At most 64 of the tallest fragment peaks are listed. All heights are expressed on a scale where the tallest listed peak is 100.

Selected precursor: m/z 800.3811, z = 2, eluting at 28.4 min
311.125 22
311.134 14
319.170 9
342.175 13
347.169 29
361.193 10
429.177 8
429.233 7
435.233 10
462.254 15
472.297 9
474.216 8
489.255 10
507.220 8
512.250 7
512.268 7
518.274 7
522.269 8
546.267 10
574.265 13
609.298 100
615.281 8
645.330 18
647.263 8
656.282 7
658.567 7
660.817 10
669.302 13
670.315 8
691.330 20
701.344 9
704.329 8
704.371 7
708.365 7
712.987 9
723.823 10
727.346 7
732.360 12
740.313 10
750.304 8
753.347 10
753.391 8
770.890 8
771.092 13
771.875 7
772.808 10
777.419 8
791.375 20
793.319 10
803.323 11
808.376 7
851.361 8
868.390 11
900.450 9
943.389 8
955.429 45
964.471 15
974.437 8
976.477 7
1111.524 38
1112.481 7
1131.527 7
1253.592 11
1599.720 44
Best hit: FAQAAGVSC(cam)VPGHIGE (prob. 99%)
PTMs: carbamidomethylation on C9
Theoretical neutral mass: 1598.7511 Da
Error: -2.2 ppm
Intensity explained: 46%
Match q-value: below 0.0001
Precursor neutral mass: 1598.748 Da
Specificity: one end was not made by the enzyme
Order not fixed by the main ion series: F1-A2, G12-E16
Fragment matches:
311.125 22 unknown
311.134 14 unknown
319.170 9 a3+
342.175 13 internal AQAA
347.169 29 b3+
361.193 10 unknown
429.177 8 unknown
429.233 7 unknown
435.233 10 unknown
462.254 15 unknown
472.297 9 unknown
474.216 8 unknown
489.255 10 b5+
507.220 8 unknown
512.250 7 y5+
512.268 7 unknown
518.274 7 a6+
522.269 8 unknown
546.267 10 b6+
574.265 13 unknown
609.298 100 y6+
615.281 8 unknown
645.330 18 b7+
647.263 8 unknown
656.282 7 unknown
658.567 7 unknown
660.817 10 unknown
669.302 13 unknown
670.315 8 unknown
691.330 20 y14++
701.344 9 unknown
704.329 8 unknown
704.371 7 a8+
708.365 7 y7+
712.987 9 unknown
723.823 10 unknown
727.346 7 unknown
732.360 12 b8+
740.313 10 unknown
750.304 8 unknown
753.347 10 unknown
753.391 8 unknown
770.890 8 unknown
771.092 13 unknown
771.875 7 unknown
772.808 10 unknown
777.419 8 unknown
791.375 20 parent-H2O++
793.319 10 unknown
803.323 11 unknown
808.376 7 unknown
851.361 8 unknown
868.390 11 y8+
900.450 9 unknown
943.389 8 unknown
955.429 45 y9+
964.471 15 unknown
974.437 8 b10-NH3+
976.477 7 unknown
1111.524 38 y11+
1112.481 7 unknown
1131.527 7 unknown
1253.592 11 y13+
1599.720 44 unknown

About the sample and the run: In terms of species, the sample is from Caulobacter vibrioides NA1000. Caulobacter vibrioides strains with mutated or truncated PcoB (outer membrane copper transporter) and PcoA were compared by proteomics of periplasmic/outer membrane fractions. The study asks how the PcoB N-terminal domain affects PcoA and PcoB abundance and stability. Experimental condition: strain: NA1000; medium: PYE. Proteolytic enzyme: trypsin. Run on timsTOF Pro.